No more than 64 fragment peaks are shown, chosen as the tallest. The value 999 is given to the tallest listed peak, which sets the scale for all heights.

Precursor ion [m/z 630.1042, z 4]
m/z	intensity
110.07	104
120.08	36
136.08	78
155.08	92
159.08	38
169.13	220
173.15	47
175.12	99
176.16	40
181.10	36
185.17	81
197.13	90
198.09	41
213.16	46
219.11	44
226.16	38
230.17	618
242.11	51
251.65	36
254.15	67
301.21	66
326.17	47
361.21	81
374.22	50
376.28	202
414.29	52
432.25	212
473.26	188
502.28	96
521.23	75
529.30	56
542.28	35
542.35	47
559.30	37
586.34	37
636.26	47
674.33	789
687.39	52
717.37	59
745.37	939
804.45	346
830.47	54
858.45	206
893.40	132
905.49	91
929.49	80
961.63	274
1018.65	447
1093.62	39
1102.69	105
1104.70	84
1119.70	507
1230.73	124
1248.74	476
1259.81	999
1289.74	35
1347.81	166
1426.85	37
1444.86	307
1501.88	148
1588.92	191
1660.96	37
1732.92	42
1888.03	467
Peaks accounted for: y1 = 376.28; y4 = 961.63; y5 = 1018.65; y6 = 1119.70; y7 = 1248.74; y8 = 1347.81; y9 = 1444.86; y10 = 1501.88; y11 = 1588.92; b2 = 374.22; b3 = 502.28; b4 = 559.30; b5 = 674.33; b6 = 745.37; b7 = 858.45; b8 = 929.49; y7-H2O = 1230.73; y9-H2O = 1426.85; b4-NH3 = 542.28; a6 = 717.37; internal GP = 155.08; internal AS = 159.08; internal PV-CO = 169.13; internal PV = 197.13; internal SGP = 242.11; internal GPV = 254.15; internal PVE = 326.17; cleaved tag = 230.17
Plausible peptides:
- [TMT6plex]-SGQGDALASGPVETGPMK[TMT6plex]K[TMT6plex] (near certain)
Elemental formula: C100[13C]12H188N25[15N]3O34S
Precursor mass error: -0.0 ppm
Explained intensity: 61%
Bond coverage: 15 of 18
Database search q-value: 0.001
Protein match: Serine/threonine-protein kinase mTOR (MTOR, P42345)
Position in protein: 1239-1257
Species: Homo sapiens
Measured neutral mass: 2516.388 Da
Residues the ladder does not order: S1-G2, P16-K18

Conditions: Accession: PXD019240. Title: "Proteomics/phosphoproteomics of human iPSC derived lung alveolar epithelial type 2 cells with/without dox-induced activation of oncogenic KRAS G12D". The specimen is from Homo sapiens. Conditions of this sample: strain: iPSC line with NKX2-1 GFP and SFTPC tdTomato reporters; material: iPSC-derived alveolar epithelial type 2 cells; genotype: doxycycline-inducible KRAS G12D in AAVS1; extract: whole proteome; tmt mix: doxycycline vs vehicle. Cleavage enzyme: trypsin. Instrument: Q Exactive HF-X. Fragments with a clear isotope pattern were recalculated as singly charged ions.